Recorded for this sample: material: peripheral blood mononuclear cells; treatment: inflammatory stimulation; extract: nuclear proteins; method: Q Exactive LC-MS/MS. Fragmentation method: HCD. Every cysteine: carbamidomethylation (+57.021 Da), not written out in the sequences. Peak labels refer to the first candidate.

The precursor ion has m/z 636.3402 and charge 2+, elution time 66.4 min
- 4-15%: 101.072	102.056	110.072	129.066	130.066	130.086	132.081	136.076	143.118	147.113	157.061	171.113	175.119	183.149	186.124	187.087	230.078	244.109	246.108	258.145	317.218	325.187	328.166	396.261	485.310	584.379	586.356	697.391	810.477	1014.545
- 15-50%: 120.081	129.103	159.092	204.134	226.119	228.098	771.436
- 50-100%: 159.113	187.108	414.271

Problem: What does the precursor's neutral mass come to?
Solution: It comes to 1270.666 Da, via (m/z − 1.00728) × 2.

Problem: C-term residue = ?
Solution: Lysine, written K.

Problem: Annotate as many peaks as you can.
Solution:
y1 +K: 147.113
y2 +G: 204.134
y3 +L: 317.218
y4 +P: 414.271
y5 +A: 485.310
y6 +T: 586.356
y8 +GQ: 771.436
y10 +GW: 1014.545
b2 +SV: 187.108
b3 +A: 258.145
y1-H2O: 129.103
y1-NH3: 130.086
y2-H2O: 186.124
y4-H2O: 396.261
y7-NH3: 697.391
a2: 159.113
internal-AG: 129.066
internal-VA-CO: 143.118
internal-VA: 171.113
internal-GW: 244.109
imm. Q: 101.072
imm. W: 159.092

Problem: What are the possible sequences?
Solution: SVAGWGQTAPLGK
Assignment confidence: very high, 99%

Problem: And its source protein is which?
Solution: Granzyme B (GZMB, P10144), residues 143 to 155.

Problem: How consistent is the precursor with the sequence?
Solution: We calculate m/z 636.3408, so the error is -0.9 ppm.

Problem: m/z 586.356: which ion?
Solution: Identity of m/z 586.356: y6 - the last 6 residues (TAPLGK), charge 1+.

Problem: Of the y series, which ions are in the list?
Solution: y1, y2, y3, y4, y5, y6, y8 and y10.